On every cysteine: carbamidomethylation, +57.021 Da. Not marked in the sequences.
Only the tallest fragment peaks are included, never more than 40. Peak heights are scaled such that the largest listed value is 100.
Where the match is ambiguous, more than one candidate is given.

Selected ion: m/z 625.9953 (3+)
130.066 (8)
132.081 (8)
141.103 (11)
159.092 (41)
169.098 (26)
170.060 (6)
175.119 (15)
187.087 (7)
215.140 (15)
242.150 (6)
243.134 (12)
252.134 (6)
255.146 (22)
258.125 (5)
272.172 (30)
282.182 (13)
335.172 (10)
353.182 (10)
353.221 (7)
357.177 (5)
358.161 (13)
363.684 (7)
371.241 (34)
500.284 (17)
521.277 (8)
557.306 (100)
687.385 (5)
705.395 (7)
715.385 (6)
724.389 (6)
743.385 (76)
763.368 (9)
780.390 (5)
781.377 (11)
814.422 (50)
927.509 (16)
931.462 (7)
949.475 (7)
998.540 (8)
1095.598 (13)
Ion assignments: [(175.119, "y1 +R"), (272.172, "y2 +P"), (371.241, "y3 +V"), (500.284, "y4 +E"), (557.306, "y5 +G"), (743.385, "y6 +W"), (814.422, "y7 +A"), (927.509, "y8 +I"), (998.540, "y9 +A"), (1095.598, "y10 +P"), (724.389, "y14++"), (243.134, "b2 +LQ[Deamidated]"), (358.161, "b3 +D"), (781.377, "b8"), (255.146, "y2-NH3"), (363.684, "y6-NH3++"), (715.385, "y14-H2O++"), (763.368, "b8-H2O"), (931.462, "b10-H2O"), (215.140, "a2"), (141.103, "AP-CO internal"), (169.098, "AP internal"), (252.134, "PPG internal"), (258.125, "AW internal"), (282.182, "PAI internal"), (353.182, "PPGT internal"), (353.221, "PAIA internal"), (521.277, "PPGTPA internal"), (159.092, "W immonium")]
Sequences that fit:
1. LQ[Deamidated]DAPPGTPAIAWGEVPR: 80%
2. LQDAPPGTPAIAWGEVPR picked at isotope +1: 20%
The 1 Da shift has two readings: isotope or deamidation.
Protein match: Interleukin-27 receptor subunit alpha (IL27RA, Q6UWB1)
Protein positions: 425-442
Protein's organism: Homo sapiens

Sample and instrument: This one is from Homo sapiens. Proteins were digested with trypsin. MS/MS fragmentation: HCD.